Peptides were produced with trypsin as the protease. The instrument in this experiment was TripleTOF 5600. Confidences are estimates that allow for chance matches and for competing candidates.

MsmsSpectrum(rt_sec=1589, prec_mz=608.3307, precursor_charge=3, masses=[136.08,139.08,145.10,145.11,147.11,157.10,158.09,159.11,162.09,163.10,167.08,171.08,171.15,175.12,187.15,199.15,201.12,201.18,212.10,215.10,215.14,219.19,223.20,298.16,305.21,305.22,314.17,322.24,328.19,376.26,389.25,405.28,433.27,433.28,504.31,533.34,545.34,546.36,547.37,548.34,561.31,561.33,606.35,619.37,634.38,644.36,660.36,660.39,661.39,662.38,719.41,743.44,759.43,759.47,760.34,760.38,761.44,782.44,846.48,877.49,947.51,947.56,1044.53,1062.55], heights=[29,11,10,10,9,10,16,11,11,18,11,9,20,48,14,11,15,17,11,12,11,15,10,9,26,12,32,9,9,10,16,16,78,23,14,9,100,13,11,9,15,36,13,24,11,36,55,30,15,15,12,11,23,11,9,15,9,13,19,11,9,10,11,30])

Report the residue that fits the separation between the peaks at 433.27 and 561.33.
Spacing 128.06 -> glutamine (Q), residue mass 128.06.

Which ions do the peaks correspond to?
y(1) +R (175.12) | y(3) +TI (389.25) | y(5) +GV (545.34) | y(6) +D (660.36) | y(7) +V (759.43) | y(8) +S (846.48) | y(9) +T (947.51) | y(10) +D (1062.55) | b(1) +(+304.21)-Q (433.27) | b(2) +Q (561.33) | b(3) +T (662.38) | b(4) +V (761.44) | y(10)-H2O (1044.53) | b(3)-H2O (644.36) | b(4)-H2O (743.44) | a(1) (405.28) | a(2) (533.34) | a(3) (634.38) | int GV (157.10) | int TV (201.12) | int VD (215.10) | whole tag (305.21)

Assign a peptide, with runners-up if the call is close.
(+304.21)-QQTVDTSVDGVTIR, probability 99%

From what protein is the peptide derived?
Inter-alpha-trypsin inhibitor heavy chain H1 (ITIH1, A0ABI8AD18), residues 40 to 53.

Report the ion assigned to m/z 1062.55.
m/z 1062.55: y(10), the last 10 residues (DTSVDGVTIR), charge 1+.

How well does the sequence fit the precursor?
theoretical_mz=608.3319; error=-2.0 ppm.